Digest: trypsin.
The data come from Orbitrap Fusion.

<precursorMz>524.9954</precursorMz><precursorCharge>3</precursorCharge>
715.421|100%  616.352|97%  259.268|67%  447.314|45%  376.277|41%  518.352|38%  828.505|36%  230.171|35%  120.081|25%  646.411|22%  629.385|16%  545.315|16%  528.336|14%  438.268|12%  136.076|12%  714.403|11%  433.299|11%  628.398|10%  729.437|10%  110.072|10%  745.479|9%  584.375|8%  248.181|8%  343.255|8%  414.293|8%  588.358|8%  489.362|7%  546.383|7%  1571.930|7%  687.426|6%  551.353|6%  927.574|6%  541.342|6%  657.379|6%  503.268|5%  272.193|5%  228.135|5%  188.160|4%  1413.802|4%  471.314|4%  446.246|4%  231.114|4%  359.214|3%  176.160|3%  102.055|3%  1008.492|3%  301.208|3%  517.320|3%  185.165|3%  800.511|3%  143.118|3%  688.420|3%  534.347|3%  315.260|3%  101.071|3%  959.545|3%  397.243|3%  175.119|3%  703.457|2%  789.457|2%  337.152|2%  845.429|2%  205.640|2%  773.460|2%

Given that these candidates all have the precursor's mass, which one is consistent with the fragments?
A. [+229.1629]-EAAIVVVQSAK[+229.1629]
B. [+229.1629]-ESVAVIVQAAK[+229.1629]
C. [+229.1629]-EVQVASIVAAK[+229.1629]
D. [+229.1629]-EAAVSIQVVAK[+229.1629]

B ([+229.1629]-ESVAVIVQAAK[+229.1629]). Matched ions (b and y): 4 for A, 12 for B, 4 for C and 4 for D.

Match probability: 0.99
What each peak is: Imm-Q at 101.071 | Imm-E at 102.055 | internal VQ at 228.135 | tag ion at 230.171 | b1 at 359.214 | y1 at 376.277 | b2 at 446.246 | y2 at 447.314 | a3 at 517.320 | y3 at 518.352 | b3 at 545.315 | a4 at 588.358 | b4 at 616.352 | y4-H2O at 628.398 | y4-NH3 at 629.385 | y4 at 646.411 | a5 at 687.426 | b5 at 715.421 | y5 at 745.479 | a6 at 800.511 | b6 at 828.505 | b7 at 927.574